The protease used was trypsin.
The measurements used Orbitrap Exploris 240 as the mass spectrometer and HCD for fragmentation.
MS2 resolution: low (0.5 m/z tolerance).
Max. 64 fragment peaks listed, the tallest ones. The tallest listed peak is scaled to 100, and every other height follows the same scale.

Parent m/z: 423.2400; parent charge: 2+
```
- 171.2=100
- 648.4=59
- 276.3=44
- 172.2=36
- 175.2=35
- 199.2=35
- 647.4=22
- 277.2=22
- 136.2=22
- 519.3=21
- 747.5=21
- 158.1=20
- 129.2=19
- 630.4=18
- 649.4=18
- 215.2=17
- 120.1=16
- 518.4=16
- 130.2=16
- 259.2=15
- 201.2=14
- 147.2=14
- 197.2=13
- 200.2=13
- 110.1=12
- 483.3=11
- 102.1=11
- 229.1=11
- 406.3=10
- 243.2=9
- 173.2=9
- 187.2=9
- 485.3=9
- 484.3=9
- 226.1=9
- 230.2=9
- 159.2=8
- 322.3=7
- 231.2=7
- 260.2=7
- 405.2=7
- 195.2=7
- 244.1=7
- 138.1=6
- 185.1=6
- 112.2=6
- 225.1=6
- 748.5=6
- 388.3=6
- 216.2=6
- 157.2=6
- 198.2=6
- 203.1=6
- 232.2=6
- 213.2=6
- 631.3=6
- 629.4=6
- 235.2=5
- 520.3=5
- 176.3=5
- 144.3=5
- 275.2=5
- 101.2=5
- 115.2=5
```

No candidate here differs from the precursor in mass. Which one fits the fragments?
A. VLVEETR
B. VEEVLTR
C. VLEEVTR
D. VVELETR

VVELETR (D). b and y ions with a match: 4 for A, 3 for B, 3 for C and 7 for D.

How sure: very likely, 95%
Ions assigned: [(171.2, "a2"), (276.3, "y2"), (175.2, "y1"), (199.2, "b2"), (647.4, "y5"), (158.1, "y1-NH3"), (630.4, "y5-NH3"), (518.4, "y4"), (259.2, "y2-NH3"), (405.2, "y3"), (388.3, "y3-NH3"), (157.2, "y1-H2O"), (631.3, "y5-NH3+i"), (629.4, "y5-H2O")]